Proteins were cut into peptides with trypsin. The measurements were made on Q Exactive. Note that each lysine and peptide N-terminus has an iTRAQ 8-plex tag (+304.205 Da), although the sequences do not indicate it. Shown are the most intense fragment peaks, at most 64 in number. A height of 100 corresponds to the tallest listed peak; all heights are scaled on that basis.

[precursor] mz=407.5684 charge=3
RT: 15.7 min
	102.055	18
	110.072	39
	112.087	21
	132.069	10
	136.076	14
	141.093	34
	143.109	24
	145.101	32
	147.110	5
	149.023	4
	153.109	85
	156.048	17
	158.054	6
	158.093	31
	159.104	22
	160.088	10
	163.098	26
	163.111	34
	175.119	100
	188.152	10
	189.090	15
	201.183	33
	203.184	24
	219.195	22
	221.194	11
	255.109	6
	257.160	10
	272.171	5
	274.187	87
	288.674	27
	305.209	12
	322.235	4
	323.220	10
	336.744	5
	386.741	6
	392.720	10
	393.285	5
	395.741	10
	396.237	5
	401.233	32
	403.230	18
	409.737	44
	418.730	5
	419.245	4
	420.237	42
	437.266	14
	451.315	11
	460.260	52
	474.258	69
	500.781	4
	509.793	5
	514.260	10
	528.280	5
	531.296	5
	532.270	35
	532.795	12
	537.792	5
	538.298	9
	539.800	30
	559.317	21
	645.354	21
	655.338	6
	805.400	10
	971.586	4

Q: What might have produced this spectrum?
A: DRLEEVR, probability 0.99

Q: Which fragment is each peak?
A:
175.119 y1
274.187 y2
403.230 y3
532.270 y4
645.354 y5
401.233 y6++
420.237 b1
288.674 b2++
409.737 b4++
474.258 b5++
158.093 y1-NH3
257.160 y2-NH3
514.260 y4-H2O
392.720 y6-NH3++
559.317 b2-NH3
528.280 internal-RLEE
102.055 immonium E
112.087 immonium R-NH3

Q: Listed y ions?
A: y1, y2, y3, y4, y5 and y6.